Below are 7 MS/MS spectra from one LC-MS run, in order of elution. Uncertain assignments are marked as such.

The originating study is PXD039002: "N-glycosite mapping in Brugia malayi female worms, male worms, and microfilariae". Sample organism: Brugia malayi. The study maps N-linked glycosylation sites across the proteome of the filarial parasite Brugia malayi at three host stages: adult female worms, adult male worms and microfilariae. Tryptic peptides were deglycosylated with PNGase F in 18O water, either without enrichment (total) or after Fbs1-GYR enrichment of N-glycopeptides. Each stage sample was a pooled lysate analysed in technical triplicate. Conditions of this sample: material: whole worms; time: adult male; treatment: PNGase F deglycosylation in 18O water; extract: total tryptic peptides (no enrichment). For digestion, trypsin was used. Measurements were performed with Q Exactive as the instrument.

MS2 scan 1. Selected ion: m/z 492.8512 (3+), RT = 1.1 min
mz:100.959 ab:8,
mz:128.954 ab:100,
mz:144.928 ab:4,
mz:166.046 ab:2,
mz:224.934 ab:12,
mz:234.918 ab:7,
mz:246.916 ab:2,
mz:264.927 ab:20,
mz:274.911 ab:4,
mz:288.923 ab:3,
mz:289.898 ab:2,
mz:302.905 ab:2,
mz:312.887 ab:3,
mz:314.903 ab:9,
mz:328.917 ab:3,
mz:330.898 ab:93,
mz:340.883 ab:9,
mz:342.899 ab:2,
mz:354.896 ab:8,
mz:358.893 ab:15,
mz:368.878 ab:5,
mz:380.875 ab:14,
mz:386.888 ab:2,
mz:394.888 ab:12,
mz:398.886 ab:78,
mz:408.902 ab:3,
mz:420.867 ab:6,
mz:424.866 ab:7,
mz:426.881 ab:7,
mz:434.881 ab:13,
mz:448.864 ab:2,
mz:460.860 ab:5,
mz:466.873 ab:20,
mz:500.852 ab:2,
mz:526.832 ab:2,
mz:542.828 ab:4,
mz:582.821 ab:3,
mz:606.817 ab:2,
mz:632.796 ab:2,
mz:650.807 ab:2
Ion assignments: none made
Rank 1: unknown

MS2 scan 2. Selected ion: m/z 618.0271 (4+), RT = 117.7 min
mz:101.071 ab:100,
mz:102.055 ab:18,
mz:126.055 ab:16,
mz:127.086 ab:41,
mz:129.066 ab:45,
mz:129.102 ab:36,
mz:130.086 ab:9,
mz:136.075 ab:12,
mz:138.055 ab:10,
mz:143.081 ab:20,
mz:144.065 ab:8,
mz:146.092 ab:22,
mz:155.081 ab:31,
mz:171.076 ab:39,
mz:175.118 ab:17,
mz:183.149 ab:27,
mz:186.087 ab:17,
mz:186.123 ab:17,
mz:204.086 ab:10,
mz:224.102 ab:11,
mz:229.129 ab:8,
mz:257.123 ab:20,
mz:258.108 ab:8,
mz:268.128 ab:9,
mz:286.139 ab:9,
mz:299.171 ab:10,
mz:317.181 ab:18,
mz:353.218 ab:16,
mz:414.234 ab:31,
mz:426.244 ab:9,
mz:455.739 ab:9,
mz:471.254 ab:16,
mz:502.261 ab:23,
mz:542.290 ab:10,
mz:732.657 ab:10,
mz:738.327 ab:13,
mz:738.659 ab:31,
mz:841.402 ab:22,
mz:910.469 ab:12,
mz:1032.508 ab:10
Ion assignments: none made
Rank 1: none found

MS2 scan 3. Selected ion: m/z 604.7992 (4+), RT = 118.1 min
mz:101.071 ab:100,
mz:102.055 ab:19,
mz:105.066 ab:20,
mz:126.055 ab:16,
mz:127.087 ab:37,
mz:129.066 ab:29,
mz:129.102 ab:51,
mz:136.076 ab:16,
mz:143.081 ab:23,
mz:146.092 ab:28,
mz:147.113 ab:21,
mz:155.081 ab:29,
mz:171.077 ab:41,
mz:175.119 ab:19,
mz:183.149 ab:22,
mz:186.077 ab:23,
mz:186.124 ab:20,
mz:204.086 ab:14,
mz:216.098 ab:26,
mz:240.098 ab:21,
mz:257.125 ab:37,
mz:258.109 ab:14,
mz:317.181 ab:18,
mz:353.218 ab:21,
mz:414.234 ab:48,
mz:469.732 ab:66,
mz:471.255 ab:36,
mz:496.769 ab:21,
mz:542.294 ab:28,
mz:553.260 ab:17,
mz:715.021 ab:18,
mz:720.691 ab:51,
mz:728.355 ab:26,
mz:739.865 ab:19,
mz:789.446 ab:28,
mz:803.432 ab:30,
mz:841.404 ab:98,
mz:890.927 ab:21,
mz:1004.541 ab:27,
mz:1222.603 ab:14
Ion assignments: none made
Rank 1: no reliable match

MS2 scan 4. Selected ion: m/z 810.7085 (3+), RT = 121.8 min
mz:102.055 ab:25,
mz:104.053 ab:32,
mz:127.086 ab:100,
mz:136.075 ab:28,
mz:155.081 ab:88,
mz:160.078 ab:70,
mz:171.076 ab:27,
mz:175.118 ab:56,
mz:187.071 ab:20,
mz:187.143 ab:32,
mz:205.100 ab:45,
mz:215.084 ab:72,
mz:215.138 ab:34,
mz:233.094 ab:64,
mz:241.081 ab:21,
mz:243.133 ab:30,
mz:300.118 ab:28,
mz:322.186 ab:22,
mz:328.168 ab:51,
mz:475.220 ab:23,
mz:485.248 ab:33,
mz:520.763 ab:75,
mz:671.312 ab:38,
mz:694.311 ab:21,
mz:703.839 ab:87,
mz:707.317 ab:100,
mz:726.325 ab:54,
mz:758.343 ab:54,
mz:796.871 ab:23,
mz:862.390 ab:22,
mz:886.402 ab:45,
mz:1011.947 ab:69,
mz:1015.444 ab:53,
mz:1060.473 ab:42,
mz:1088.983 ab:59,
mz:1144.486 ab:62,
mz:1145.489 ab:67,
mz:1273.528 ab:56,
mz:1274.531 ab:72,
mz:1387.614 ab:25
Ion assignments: none made
Rank 1: no peptide assigned
Seems to contain ions of: MTIEEEQSGEYFR, charge 2, m/z 809.85; its peaks: 175.118 y1 | 233.094 b2 | 322.186 y2 | 475.220 b4 | 485.248 y3 | 671.312 y5 | 758.343 y6 | 886.402 y7 | 1015.444 y8 | 1144.486 y9 | 1273.528 y10

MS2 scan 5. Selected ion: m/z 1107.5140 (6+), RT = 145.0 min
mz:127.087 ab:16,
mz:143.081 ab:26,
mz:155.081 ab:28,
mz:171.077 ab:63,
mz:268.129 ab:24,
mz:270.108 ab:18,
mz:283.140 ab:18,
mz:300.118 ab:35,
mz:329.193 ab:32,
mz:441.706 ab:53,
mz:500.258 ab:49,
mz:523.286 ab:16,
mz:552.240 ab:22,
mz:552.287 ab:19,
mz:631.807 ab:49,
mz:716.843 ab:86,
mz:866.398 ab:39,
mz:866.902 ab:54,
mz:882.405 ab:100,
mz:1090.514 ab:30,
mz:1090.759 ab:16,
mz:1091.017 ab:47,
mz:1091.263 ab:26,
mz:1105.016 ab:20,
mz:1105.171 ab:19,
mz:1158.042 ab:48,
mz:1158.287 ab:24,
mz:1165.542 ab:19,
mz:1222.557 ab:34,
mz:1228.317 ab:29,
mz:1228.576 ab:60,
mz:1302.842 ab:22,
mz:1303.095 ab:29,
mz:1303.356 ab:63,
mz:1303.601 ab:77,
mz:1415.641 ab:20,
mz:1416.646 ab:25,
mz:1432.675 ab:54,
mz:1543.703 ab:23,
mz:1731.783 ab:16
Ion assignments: none made
Rank 1: no confident match

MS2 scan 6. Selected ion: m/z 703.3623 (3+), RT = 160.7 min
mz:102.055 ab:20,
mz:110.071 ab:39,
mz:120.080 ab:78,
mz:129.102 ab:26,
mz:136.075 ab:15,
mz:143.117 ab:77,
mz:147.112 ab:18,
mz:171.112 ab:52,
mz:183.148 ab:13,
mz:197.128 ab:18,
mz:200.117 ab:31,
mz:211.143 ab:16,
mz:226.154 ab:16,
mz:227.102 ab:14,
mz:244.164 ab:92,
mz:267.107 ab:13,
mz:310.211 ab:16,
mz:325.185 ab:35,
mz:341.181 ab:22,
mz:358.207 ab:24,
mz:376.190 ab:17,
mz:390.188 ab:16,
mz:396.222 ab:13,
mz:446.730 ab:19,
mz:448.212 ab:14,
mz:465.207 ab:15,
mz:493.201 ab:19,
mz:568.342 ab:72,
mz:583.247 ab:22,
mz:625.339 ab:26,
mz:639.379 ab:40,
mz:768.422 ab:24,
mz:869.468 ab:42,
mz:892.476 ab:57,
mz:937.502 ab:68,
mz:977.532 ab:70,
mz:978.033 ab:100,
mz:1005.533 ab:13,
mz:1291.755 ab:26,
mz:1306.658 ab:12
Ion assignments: none made
Rank 1: not identified

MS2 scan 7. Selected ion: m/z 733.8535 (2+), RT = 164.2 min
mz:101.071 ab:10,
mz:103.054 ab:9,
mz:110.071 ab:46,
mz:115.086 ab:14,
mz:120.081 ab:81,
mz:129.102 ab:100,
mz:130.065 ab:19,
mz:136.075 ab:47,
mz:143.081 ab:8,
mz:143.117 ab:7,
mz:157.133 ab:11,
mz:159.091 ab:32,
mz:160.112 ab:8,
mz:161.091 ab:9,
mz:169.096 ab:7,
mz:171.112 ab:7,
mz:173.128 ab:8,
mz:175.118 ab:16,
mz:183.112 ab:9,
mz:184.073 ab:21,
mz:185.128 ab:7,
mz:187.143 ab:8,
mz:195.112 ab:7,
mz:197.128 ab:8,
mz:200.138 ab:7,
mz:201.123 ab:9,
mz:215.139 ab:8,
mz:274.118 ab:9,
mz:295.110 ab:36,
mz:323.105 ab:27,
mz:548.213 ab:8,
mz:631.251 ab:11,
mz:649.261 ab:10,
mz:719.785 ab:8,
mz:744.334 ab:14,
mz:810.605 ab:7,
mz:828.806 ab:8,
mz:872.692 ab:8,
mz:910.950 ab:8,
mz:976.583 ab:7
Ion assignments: none made
Rank 1: unknown